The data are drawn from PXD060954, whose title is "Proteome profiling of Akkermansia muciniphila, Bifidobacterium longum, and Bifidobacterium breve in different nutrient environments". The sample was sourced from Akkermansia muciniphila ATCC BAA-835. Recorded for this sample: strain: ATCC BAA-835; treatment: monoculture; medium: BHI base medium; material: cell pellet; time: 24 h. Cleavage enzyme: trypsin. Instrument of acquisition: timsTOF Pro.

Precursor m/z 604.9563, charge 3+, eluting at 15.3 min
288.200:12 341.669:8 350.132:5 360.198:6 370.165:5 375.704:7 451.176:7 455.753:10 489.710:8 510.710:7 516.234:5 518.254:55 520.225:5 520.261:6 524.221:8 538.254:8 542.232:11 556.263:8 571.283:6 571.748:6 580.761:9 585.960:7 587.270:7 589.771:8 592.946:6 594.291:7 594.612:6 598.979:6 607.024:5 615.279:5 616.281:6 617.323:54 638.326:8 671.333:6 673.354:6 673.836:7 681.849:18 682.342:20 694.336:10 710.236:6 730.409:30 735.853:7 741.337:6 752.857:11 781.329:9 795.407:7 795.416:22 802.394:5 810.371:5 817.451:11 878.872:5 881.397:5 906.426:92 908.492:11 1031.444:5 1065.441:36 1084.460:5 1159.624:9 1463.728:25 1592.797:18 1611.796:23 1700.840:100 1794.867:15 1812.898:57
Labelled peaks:
288.200 y2 +IR
518.254 y4 +DD
617.323 y5 +V
730.409 y6 +L
817.451 y7 +S
638.326 y11²⁺
681.849 y12²⁺ +S
1463.728 y13 +T
350.132 b3 +DSF
451.176 b4 +T
781.329 b7 +SDK
542.232 b10²⁺ +NTS
1592.797 y14-H2O
489.710 b9-H2O²⁺
1065.441 b10-H2O
589.771 b11-H2O²⁺
Shortlist: {"DSFTSDKNTSLVDDIR": 0.99}
PTMs: none; Formula: C75H121N21O31; Theoretical neutral mass: 1811.8537 Da; Mass error: -3.7 ppm; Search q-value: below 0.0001; Protein: Cell division protein FtsA (Amuc_1101, B2UR42); Organism: Akkermansia muciniphila; Precursor neutral mass: 1811.847 Da; Stretches of unproven order: D1-F3, D6-K7, N8-T9, I15-R16